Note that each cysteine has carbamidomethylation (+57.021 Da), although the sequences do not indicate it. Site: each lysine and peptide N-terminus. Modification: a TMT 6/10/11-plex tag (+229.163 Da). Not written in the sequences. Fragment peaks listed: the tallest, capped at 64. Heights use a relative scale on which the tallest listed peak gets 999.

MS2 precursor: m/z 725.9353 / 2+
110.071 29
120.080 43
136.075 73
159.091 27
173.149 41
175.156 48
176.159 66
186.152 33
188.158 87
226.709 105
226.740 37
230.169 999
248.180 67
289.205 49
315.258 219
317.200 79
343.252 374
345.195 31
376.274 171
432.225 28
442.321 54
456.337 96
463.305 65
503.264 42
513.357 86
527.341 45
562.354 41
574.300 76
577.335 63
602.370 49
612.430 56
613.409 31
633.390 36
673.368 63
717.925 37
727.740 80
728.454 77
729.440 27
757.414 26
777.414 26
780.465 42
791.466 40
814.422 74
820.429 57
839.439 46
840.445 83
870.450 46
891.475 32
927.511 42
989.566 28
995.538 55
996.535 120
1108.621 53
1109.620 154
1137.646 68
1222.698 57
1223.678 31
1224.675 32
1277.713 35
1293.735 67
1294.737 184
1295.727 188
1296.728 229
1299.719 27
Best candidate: IIGVDFNSK [near certain, 99%]
Chemical formula: C61[13C]8H113N13[15N]2O18; Calculated monoisotopic mass: 1449.8597 Da; Error: -2.5 ppm; Intensity explained: 41%; Backbone bonds with an ion: 6 of 8; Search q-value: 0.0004; Observed mass: 1449.856 Da
Peak labels:
110.071 29 ?
120.080 43 imm. F
136.075 73 ?
159.091 27 ?
173.149 41 ?
175.156 48 ?
176.159 66 ?
186.152 33 ?
188.158 87 ?
226.709 105 ?
226.740 37 ?
230.169 999 whole tag
248.180 67 ?
289.205 49 ?
315.258 219 a1
317.200 79 ?
343.252 374 b1
345.195 31 ?
376.274 171 y1
432.225 28 ?
442.321 54 ?
456.337 96 b2
463.305 65 y2
503.264 42 ?
513.357 86 b3
527.341 45 ?
562.354 41 ?
574.300 76 ?
577.335 63 ?
602.370 49 ?
612.430 56 b4
613.409 31 ?
633.390 36 ?
673.368 63 ?
717.925 37 ?
727.740 80 ?
728.454 77 ?
729.440 27 ?
757.414 26 ?
777.414 26 ?
780.465 42 ?
791.466 40 ?
814.422 74 ?
820.429 57 ?
839.439 46 y5
840.445 83 ?
870.450 46 ?
891.475 32 ?
927.511 42 ?
989.566 28 ?
995.538 55 y7
996.535 120 ?
1108.621 53 y8
1109.620 154 ?
1137.646 68 ?
1222.698 57 ?
1223.678 31 ?
1224.675 32 ?
1277.713 35 ?
1293.735 67 ?
1294.737 184 ?
1295.727 188 ?
1296.728 229 ?
1299.719 27 ?
Likely interfering peptide: DSAAVFAWK, charge 2, m/z 726.91; its peaks: b2 432.225 | b3 503.264 | y2 562.354 | b4 574.300 | y3 633.390 | b5 673.368 | y4 780.465 | b6 820.429 | b7 891.475

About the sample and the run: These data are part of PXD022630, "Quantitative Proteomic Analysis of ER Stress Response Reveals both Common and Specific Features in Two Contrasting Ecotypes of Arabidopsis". The biological source of the sample is Arabidopsis thaliana. Experimental condition: material: whole seedlings. The protein sample was treated with trypsin for digestion. Acquisition details: instrument Q Exactive, fragmentation HCD.